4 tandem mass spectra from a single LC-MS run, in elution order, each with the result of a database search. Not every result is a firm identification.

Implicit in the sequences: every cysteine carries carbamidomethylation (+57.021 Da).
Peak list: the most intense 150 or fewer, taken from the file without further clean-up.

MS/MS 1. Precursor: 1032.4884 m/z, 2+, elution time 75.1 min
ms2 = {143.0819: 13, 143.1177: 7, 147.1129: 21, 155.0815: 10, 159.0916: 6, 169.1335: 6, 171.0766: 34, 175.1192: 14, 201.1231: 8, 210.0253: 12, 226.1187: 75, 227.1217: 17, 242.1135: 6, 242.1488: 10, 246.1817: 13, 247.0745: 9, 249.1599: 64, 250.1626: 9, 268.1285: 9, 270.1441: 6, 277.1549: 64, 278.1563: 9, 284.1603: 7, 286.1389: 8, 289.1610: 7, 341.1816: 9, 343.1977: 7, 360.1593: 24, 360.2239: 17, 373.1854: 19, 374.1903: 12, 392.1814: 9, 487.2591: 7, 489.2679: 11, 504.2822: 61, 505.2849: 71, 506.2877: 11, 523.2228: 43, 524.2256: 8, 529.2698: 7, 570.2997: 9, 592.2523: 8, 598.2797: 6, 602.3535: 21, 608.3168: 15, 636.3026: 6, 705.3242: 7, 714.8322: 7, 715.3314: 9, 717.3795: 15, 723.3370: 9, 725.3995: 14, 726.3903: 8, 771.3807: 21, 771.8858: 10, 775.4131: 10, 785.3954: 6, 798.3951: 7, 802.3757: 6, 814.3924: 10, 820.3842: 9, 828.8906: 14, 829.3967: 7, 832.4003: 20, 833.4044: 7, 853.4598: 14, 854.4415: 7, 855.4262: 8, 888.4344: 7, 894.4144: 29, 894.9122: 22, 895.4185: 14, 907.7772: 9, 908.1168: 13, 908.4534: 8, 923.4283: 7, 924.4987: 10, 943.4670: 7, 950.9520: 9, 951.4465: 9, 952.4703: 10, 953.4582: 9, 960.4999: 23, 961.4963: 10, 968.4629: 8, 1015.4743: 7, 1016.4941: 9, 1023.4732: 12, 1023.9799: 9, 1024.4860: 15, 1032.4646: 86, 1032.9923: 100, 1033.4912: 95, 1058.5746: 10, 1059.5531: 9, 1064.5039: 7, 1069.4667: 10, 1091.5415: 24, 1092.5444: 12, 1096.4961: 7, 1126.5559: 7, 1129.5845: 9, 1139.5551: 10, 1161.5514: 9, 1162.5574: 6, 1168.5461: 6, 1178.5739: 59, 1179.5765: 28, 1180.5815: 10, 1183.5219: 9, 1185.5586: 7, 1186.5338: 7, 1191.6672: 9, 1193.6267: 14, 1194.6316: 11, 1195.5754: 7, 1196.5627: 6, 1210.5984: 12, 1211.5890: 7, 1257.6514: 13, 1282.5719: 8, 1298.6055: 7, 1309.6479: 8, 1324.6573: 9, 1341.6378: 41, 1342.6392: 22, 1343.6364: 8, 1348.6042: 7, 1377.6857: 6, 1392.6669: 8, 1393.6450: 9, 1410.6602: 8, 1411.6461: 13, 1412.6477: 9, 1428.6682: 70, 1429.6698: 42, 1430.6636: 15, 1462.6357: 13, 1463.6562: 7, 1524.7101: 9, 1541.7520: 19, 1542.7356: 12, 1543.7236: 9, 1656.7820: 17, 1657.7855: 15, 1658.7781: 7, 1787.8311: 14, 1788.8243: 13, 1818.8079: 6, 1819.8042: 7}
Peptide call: YLMDLSYSMKDDLENVK
Estimated confidence: very high, 99%
Other contenders: none close
Calculated monoisotopic mass: 2062.9591 Da; Order taken from the database: none
Interpreted peaks:
147.1129 → y1
246.1817 → y2
360.2239 → y3
489.2679 → y4
602.3535 → y5
717.3795 → y6
832.4003 → y7
960.4999 → y8
1091.5415 → y9
1178.5739 → y10
1341.6378 → y11
1428.6682 → y12
714.8322 → y12++
1541.7520 → y13
771.3807 → y13++
1656.7820 → y14
828.8906 → y14++
1787.8311 → y15
894.4144 → y15++
950.9520 → y16++
277.1549 → b2
523.2228 → b4
636.3026 → b5
723.3370 → b6
1462.6357 → b12
1818.8079 → b15
343.1977 → y3-NH3
814.3924 → y7-H2O
943.4670 → y8-NH3
1161.5514 → y10-NH3
1410.6602 → y12-H2O
1411.6461 → y12-NH3
820.3842 → y14-NH3++
705.3242 → b6-H2O
249.1599 → a2
1023.4732 → parent-H2O++
201.1231 → internal LS
247.0745 → internal MD
360.1593 → internal LMD
250.1626 → a2 M+1
278.1563 → b2 M+1
524.2256 → b4 M+1
715.3314 → y12++ M+1
771.8858 → y13++ M+1
829.3967 → y14++ M+1
833.4044 → y7 M+1
894.9122 → y15++ M+1
895.4185 → y15++ M+2
951.4465 → y16++ M+1
961.4963 → y8 M+1
1023.9799 → parent-H2O++ M+1
1024.4860 → parent-H2O++ M+2
1092.5444 → y9 M+1
1162.5574 → y10-NH3 M+1
1179.5765 → y10 M+1
1180.5815 → y10 M+2
1342.6392 → y11 M+1
1343.6364 → y11 M+2
1412.6477 → y12-NH3 M+1
1429.6698 → y12 M+1
1430.6636 → y12 M+2
1657.7855 → y14 M+1
1658.7781 → y14 M+2
1788.8243 → y15 M+1
1819.8042 → b15 M+1

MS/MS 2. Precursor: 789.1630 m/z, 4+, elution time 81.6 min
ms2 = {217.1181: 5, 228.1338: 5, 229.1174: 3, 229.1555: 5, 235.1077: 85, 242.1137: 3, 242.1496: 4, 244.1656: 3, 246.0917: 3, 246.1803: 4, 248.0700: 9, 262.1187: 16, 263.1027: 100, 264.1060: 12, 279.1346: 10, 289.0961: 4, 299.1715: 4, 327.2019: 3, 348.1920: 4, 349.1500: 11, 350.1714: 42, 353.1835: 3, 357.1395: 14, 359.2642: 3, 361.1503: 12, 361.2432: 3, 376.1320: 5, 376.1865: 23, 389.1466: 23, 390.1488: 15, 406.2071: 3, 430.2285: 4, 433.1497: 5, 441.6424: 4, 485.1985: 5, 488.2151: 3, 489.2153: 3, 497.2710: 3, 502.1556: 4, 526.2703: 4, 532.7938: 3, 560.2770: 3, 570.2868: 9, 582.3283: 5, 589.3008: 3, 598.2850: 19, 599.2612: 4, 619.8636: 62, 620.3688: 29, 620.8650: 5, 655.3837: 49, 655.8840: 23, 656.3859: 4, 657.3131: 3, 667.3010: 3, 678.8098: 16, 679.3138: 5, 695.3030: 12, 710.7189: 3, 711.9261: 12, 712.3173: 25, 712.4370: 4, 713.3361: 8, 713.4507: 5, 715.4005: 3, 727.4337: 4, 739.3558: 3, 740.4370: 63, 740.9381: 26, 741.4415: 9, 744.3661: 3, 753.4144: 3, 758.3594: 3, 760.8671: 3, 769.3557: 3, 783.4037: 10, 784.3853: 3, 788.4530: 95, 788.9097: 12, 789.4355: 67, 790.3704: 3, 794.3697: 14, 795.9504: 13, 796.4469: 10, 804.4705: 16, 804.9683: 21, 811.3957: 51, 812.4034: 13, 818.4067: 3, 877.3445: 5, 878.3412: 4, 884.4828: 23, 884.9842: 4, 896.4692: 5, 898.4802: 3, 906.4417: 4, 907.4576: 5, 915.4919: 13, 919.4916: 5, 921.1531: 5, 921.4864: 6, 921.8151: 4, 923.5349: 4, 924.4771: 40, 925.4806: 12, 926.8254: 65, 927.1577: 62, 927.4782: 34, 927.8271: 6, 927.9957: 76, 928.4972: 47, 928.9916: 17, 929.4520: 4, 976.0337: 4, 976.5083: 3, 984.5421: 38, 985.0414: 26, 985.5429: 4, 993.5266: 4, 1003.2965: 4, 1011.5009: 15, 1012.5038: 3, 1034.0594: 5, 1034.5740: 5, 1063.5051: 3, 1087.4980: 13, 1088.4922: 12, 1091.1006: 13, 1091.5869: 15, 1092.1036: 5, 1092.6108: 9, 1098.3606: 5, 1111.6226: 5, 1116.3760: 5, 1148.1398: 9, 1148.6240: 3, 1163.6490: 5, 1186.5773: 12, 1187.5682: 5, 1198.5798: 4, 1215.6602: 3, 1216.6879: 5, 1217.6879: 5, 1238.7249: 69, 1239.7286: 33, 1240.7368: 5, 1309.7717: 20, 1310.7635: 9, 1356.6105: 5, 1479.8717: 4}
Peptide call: DFIPGSDQLNVISCQGLAPSQGRPGLSLVK
Estimated confidence: high, 90%
Other contenders: none close
Calculated monoisotopic mass: 3152.6288 Da; Order taken from the database: D1-F2, P4-L9, P19-R23, P24-S27, V29-K30
Interpreted peaks:
246.1803 → y2
359.2642 → y3
713.4507 → y7
1238.7249 → y12
619.8636 → y12++
1309.7717 → y13
655.3837 → y13++
711.9261 → y14++
1479.8717 → y15
740.4370 → y15++
804.4705 → y16++
884.4828 → y17++
927.9957 → y18++
984.5421 → y19++
1034.0594 → y20++
1091.1006 → y21++
926.8254 → y27+++
263.1027 → b2
376.1865 → b3
1087.4980 → b10
1186.5773 → b11
229.1555 → y2-NH3
795.9504 → y16-NH3++
919.4916 → y18-NH3++
976.0337 → y19-NH3++
235.1077 → a2
348.1920 → a3
228.1338 → internal LN
242.1137 → internal PGS
242.1496 → internal QL
248.0700 → internal SC
289.0961 → internal CQ
299.1715 → internal QGL
327.2019 → internal LNV
357.1395 → internal PGSD
376.1320 → internal SCQ
433.1497 → internal SCQG
485.1985 → internal PGSDQ
489.2153 → internal ISCQ
526.2703 → internal PSQGR
598.2850 → internal PGSDQL
264.1060 → b2 M+1
620.3688 → y12++ M+1
620.8650 → y12++ M+2
655.8840 → y13++ M+1
656.3859 → y13++ M+2
740.9381 → y15++ M+1
741.4415 → y15++ M+2
796.4469 → y16-NH3++ M+1
804.9683 → y16++ M+1
884.9842 → y17++ M+1
927.1577 → y27+++ M+1
928.4972 → y18++ M+1
928.9916 → y18++ M+2
985.0414 → y19++ M+1
985.5429 → y19++ M+2
1088.4922 → b10 M+1
1239.7286 → y12 M+1
1240.7368 → y12 M+2

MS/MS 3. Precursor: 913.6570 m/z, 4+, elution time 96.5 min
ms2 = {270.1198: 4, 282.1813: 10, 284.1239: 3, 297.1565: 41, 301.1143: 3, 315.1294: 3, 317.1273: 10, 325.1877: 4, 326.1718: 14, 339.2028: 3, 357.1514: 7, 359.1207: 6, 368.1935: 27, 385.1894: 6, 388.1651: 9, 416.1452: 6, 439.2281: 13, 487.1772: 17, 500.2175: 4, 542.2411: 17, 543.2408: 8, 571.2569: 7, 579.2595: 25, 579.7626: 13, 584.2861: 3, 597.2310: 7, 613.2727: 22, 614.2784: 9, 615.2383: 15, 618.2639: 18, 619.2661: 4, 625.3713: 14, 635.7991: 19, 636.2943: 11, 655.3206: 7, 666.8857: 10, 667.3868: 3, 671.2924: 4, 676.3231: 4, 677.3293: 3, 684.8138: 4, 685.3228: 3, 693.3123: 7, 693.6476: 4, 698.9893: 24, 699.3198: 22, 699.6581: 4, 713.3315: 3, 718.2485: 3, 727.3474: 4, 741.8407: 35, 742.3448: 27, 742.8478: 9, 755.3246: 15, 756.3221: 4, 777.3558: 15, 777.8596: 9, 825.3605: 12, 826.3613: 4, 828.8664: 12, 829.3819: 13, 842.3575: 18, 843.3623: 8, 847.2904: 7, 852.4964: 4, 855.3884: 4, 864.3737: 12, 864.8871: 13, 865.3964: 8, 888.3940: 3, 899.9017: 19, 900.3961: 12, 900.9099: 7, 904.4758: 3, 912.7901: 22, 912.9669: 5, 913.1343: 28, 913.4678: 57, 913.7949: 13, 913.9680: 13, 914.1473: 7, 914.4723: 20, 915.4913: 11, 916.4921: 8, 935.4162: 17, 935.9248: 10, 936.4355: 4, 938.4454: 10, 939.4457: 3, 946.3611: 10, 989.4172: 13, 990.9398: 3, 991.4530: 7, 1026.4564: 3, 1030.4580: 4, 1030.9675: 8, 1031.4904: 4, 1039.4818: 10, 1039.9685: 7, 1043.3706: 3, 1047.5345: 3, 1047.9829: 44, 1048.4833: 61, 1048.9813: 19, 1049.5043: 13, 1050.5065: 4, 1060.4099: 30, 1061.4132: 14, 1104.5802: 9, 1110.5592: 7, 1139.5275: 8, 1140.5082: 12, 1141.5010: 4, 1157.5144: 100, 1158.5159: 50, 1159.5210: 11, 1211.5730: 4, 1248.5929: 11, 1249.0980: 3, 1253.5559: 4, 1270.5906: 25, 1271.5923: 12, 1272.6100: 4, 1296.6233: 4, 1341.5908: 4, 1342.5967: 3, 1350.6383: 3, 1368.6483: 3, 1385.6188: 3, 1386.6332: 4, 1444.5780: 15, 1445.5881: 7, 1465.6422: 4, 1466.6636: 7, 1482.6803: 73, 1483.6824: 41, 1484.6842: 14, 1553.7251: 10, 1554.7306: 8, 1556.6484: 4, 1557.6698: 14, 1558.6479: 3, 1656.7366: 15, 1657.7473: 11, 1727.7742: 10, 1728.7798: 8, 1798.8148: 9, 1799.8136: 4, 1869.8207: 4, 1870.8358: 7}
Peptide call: QDAGACEVN(+0.98)PLACLPQAAACAPDLPAFSHGGFSHN
Estimated confidence: moderate, 70%
Other contenders: Q(+0.98)DAGACEVNPLACLPQAAACAPDLPAFSHGGFSHN [very low, 15%]
Interpreted peaks, taking the likeliest candidate:
270.1198 → y2
357.1514 → y3
618.2639 → y6
755.3246 → y7
842.3575 → y8
989.4172 → y9
1157.5144 → y11
579.2595 → y11++
1270.5906 → y12
635.7991 → y12++
1385.6188 → y13
693.3123 → y13++
1482.6803 → y14
741.8407 → y14++
1553.7251 → y15
777.3558 → y15++
315.1294 → b3
946.3611 → b9
1140.5082 → y11-NH3
1253.5559 → y12-NH3
684.8138 → y13-NH3++
1465.6422 → y14-NH3
282.1813 → internal PLA
284.1239 → internal APD
297.1565 → internal PQA
326.1718 → internal N(+0.98)PL
339.2028 → internal LPQ
368.1935 → internal PQAA
439.2281 → internal PQAAA
579.7626 → y11++ M+1
619.2661 → y6 M+1
742.3448 → y14++ M+1
742.8478 → y14++ M+2
756.3221 → y7 M+1
777.8596 → y15++ M+1
843.3623 → y8 M+1
1158.5159 → y11 M+1
1159.5210 → y11 M+2
1271.5923 → y12 M+1
1386.6332 → y13 M+1
1483.6824 → y14 M+1
1484.6842 → y14 M+2
1554.7306 → y15 M+1

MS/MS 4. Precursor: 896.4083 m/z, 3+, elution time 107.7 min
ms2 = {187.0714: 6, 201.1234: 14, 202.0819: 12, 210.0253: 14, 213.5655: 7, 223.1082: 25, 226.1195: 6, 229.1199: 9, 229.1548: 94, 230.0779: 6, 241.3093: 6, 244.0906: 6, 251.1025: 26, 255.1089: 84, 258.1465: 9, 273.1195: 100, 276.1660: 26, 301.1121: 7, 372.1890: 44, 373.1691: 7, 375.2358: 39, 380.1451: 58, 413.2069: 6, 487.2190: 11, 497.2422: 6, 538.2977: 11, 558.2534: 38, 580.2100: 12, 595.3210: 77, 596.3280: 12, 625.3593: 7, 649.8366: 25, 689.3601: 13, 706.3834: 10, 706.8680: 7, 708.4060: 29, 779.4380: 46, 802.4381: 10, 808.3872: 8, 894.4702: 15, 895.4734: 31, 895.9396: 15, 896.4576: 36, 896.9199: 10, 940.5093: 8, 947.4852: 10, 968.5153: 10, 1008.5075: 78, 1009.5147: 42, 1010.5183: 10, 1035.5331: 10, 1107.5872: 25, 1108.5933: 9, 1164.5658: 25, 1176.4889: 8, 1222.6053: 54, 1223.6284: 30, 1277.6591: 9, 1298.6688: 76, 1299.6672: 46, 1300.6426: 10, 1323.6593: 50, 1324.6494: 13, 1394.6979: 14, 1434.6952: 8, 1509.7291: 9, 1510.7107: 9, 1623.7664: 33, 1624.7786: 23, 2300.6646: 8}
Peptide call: (+43.01)-ASAVDAMDFINDATDVNDALGYVTR
Estimated confidence: very high, 99%
Other contenders: none close
Calculated monoisotopic mass: 2686.2181 Da; Order taken from the database: A1-S2, M7-I10, T24-R25
Interpreted peaks:
276.1660 → y2
375.2358 → y3
538.2977 → y4
595.3210 → y5
708.4060 → y6
779.4380 → y7
894.4702 → y8
1008.5075 → y9
1107.5872 → y10
1222.6053 → y11
1323.6593 → y12
1394.6979 → y13
1509.7291 → y14
1623.7664 → y15
202.0819 → b2
273.1195 → b3
372.1890 → b4
487.2190 → b5
558.2534 → b6
255.1089 → b3-H2O
187.0714 → internal DA
201.1234 → internal VT
230.0779 → internal ND
258.1465 → internal SAV
596.3280 → y5 M+1
1009.5147 → y9 M+1
1010.5183 → y9 M+2
1108.5933 → y10 M+1
1624.7786 → y15 M+1

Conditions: The sample under study is from Homo sapiens. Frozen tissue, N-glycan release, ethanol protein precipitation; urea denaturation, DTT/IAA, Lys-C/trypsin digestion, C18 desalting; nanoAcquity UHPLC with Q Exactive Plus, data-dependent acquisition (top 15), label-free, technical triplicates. Experimental condition: material: lung tissue; clinical group: lung adenocarcinoma tumor; method: nanoLC-MS/MS, Q Exactive Plus, data-dependent, label-free. Which fragmentation method? HCD.